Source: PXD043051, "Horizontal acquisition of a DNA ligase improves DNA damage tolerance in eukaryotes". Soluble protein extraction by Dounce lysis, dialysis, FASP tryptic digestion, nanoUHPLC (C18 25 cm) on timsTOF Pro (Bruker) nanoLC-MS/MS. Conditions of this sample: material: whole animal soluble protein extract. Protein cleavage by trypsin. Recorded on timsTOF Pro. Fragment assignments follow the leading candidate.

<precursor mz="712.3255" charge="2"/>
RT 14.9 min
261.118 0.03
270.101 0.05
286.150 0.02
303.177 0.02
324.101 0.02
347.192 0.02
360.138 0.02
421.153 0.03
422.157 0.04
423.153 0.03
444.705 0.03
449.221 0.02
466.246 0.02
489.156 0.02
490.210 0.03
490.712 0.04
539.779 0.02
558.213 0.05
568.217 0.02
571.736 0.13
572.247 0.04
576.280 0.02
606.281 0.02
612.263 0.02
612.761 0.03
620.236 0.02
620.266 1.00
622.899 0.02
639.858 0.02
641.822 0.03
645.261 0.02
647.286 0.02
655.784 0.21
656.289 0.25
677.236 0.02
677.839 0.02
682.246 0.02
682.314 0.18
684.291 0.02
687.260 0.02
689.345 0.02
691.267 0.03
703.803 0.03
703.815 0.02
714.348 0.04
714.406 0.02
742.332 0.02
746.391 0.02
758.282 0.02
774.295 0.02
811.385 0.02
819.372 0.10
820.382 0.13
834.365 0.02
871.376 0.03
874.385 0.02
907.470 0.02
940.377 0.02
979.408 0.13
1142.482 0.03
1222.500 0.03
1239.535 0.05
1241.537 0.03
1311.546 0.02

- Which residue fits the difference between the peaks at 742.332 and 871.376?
  The gap comes to 129.044. The residue that fits is glutamate (E), residue mass 129.043.

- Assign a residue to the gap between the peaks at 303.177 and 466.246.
  That is a gap of 163.069, so it matches tyrosine (Y) (residue mass 163.063).

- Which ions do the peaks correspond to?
  * 303.177 = y2 +QR
* 466.246 = y3 +Y
* 682.314 = y5 +ES
* 819.372 = y6 +H
* 979.408 = y7 +C(+57.02)
* 490.210 = y7++
* 1142.482 = y8 +Y
* 571.736 = y8++
* 1239.535 = y9 +P
* 620.266 = y9++
* 655.784 = y10++ +A
* 742.332 = b6
* 871.376 = b7 +E
* 286.150 = y2-NH3
* 449.221 = y3-NH3
* 1222.500 = y9-NH3
* 703.815 = p-NH3++
* 324.101 = internal-YC(+57.02)
* 421.153 = internal-PYC(+57.02)
* 558.213 = internal-PYC(+57.02)H
* 687.260 = internal-PYC(+57.02)HE
* 656.289 = y10++ 13C

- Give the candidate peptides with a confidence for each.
  #1 LAPYC(+57.02)HESYQR - 0.99

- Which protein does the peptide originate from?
  Uncharacterized protein (EDS130_LOCUS22833, A0A814T1B8, Adineta ricciae), residues 650 to 660; it is shared, with other genes numbering 15.

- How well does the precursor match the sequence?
  The theoretical m/z is 712.3248, which gives an error of +1.0 ppm.

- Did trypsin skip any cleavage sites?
  Missed sites: 0.